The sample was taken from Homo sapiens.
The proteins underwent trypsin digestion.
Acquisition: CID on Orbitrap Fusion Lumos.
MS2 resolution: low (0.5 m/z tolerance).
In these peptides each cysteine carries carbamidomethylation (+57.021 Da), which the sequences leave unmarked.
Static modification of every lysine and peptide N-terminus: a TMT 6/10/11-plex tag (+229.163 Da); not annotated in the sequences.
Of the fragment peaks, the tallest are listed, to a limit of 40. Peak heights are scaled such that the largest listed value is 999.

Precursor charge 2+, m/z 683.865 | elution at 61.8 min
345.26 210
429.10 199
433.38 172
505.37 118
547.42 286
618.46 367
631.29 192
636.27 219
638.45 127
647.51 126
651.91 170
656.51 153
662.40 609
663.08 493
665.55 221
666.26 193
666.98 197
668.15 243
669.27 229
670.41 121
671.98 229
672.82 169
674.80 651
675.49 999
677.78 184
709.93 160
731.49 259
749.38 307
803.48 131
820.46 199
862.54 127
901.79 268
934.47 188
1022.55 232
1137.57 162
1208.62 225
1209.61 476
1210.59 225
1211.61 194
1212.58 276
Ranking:
  DCMLANGK, probability 0.99
Theoretical neutral mass: 1365.7150 Da | Bonds covered: 6 of 7 | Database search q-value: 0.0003 | Species: Homo sapiens | Precursor neutral mass: 1365.715 Da | Residues the ladder does not order: G7-K8
Fragment matches: 345.26: b1; 433.38: y2; 505.37: b2; 547.42: y3; 618.46: y4; 636.27: b3; 674.80: parent-H2O 2+; 731.49: y5; 749.38: b4; 820.46: b5; 862.54: y6; 934.47: b6; 1022.55: y7